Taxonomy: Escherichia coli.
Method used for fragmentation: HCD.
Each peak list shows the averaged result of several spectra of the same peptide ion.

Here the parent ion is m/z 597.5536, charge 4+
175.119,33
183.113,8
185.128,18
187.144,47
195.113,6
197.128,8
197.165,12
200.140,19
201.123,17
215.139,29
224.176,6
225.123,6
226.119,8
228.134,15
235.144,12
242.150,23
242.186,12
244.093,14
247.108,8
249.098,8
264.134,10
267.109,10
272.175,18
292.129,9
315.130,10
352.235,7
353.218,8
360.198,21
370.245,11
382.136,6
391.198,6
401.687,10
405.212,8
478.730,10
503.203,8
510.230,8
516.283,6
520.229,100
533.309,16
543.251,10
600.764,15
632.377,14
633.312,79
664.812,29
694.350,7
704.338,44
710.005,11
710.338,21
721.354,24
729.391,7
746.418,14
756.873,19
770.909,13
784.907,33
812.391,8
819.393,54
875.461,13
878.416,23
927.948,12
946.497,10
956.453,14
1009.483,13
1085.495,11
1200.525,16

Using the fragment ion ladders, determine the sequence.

The neutral mass is 2386.185 Da for the 4+ precursor at m/z 597.5536.

From a start of water plus a proton (19.018), the y ions read from the C-terminal end:
y1 175.119: +156.101 = R
y3 360.198: +185.079 = perhaps A + N, or G + Q (order unknown)
y? 520.229: +160.031 = perhaps C + G (order unknown)
y? 633.312: +113.083 = L/I
y? 819.393: +186.081 = W
y? 956.453: +137.060 = H
y? 1085.495: +129.042 = E
y? 1200.525: +115.030 = D
What is left from the last y ion to MH+: 1186.67 = a gap of unknown composition

b series, reading in from the N-terminus, initial value a proton (1.007):
b2 242.186: +241.179 = perhaps K + L/I (order unknown)
b3 370.245: +128.059 = Q
b4 533.309: +163.064 = Y
b5 632.377: +99.068 = V
b6 746.418: +114.041 = N
b7 875.461: +129.043 = E
b8 946.497: +71.036 = A

Joining the ladders at b 946.497 and y 1200.525: 241.18 = perhaps K + L/I (order unknown)

From these steps alone: [241.179 Da]QYVNEA[241.18 Da]DEHWL[160.031 Da][185.079 Da]R. Read L as L or I.

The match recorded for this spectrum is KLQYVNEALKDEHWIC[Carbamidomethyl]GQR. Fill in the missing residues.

- KL: calculated 241.179, observed 241.179
- LK: calculated 241.179, observed 241.18
- C[Carbamidomethyl]: calculated 160.031, observed 160.031
- GQ: calculated 185.080, observed 185.079
The whole peptide comes to 2386.185 Da, against 2386.185 measured.

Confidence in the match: 0.99
Peak annotations:
175.119: y(1)
185.128: int AL
224.176: b(2)-H2O
242.150: int LQ
242.186: b(2)
244.093: int NE
249.098: int EH-H2O
264.134: int QY-CO
267.109: int EH
292.129: int QY
315.130: int NEA
352.235: b(3)-H2O
353.218: b(3)-NH3
360.198: y(3)
370.245: b(3)
382.136: int DEH
391.198: int QYV
401.687: y(6)-NH3++
405.212: int LQY
478.730: y(7)++
503.203: y(4)-NH3
510.230: int KDEH
516.283: b(4)-NH3
520.229: y(4)
533.309: b(4)
543.251: y(8)++
600.764: y(9)++
632.377: b(5)
633.312: y(5)
664.812: y(10)++
721.354: y(11)++
729.391: b(6)-NH3
746.418: b(6)
756.873: y(12)++
784.907: b(13)++
812.391: y(13)-H2O++
819.393: y(6)
875.461: b(7)
878.416: y(14)++
927.948: y(15)++
946.497: b(8)
956.453: y(7)
1009.483: y(16)++
1085.495: y(8)
1200.525: y(9)